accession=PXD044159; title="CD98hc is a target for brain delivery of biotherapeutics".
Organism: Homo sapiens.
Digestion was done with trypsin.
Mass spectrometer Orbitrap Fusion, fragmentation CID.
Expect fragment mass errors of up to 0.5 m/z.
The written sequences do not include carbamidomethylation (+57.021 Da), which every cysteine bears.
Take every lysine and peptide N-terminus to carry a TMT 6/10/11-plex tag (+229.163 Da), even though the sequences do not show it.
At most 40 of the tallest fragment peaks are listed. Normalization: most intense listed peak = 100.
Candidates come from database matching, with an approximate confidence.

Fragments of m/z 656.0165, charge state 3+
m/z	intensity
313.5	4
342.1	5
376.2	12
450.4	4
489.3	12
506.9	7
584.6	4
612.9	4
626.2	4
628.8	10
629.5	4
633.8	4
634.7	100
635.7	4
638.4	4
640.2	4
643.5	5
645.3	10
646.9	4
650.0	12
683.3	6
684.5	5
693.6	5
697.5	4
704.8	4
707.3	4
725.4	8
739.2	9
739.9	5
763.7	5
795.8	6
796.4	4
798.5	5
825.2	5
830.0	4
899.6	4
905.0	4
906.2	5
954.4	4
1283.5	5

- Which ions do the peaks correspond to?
  y1 +K: 376.2
y2 +I: 489.3
y3 +H: 626.2
y4 +G: 683.3
y5 +D: 798.5
y6 +T: 899.6
y6^2: 450.4
y7^2 +L: 506.9
b5: 825.2
b6 +E: 954.4
b9 +LTD: 1283.5
b11^2 +GH: 739.2
b12^2 +I: 795.8
precursor-18^3: 650.0

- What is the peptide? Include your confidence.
  DFM(+15.99)SVELTDGHIK, secure

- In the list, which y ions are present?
  y1, y2, y3, y4, y5, y6 and y7.

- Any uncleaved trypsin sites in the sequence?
  No, none.

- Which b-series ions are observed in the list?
  b5, b6, b9, b11 and b12.

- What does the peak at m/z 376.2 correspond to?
  m/z 376.2 is due to y1, that is, the last residue (K), charge 1+.